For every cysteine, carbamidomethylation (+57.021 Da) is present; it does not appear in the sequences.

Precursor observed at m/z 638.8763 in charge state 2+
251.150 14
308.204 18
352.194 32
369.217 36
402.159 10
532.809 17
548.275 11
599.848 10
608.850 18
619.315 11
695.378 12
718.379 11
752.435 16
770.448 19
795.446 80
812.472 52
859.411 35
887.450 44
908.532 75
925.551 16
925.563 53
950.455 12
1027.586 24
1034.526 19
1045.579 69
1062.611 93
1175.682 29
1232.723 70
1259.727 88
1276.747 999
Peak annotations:
352.194 → b3
369.217 → y3
752.435 → b7
795.446 → y7-NH3
812.472 → y7
908.532 → b8
925.563 → y8
1045.579 → y9-NH3
1062.611 → y9
1175.682 → y10
1276.747 → precursor
Peptide matches:
- TIHLSSIRPPR (confidence 99%)
Modified residues: none; Explained intensity: 77%; Bond coverage: 6 of 10; Source protein: Staphylococcal nuclease domain-containing protein 1 (Snd1, Q78PY7); Organism: Mus musculus

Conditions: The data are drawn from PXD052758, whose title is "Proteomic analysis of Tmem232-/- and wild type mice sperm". The sample is from Mus musculus. Sample details: material: sperm from caudal epididymis; time: 8 weeks old; multiplexed genotypes: Tmem232 knockout and wild type. Proteolytic enzyme: trypsin. Mass spectrometer: timsTOF Pro. Note that fragments of known charge are reported as if singly charged.